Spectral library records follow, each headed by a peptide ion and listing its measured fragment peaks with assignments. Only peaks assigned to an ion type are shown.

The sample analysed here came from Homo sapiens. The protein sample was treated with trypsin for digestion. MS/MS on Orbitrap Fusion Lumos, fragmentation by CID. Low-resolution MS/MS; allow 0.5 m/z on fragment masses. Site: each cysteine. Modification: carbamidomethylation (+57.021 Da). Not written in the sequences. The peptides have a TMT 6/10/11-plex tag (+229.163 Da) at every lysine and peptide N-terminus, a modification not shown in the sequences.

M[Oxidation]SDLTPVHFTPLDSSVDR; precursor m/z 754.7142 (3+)
563.57 69 y5 or b8^2+
579.31 17 b3
580.29 5 b3 iso1
628.62 19 b9-H2O^2+ or y11-H2O^2+
637.69 100 y11^2+ or b9^2+
674.39 5 b4-H2O
688.20 82 b10^2+
727.82 48 b11-H2O^2+ or b11-NH3^2+
775.40 8 b5-H2O
776.39 4 b5-H2O iso1
791.37 4 y7
793.44 29 b5
794.47 13 b5 iso1
850.85 31 b13^2+
888.51 79 y8
889.51 51 y8 iso1
943.71 3 y17^2+
989.56 87 y9 or b7
1136.64 48 y10
1137.63 38 y10 iso1
Assignment confidence: 99%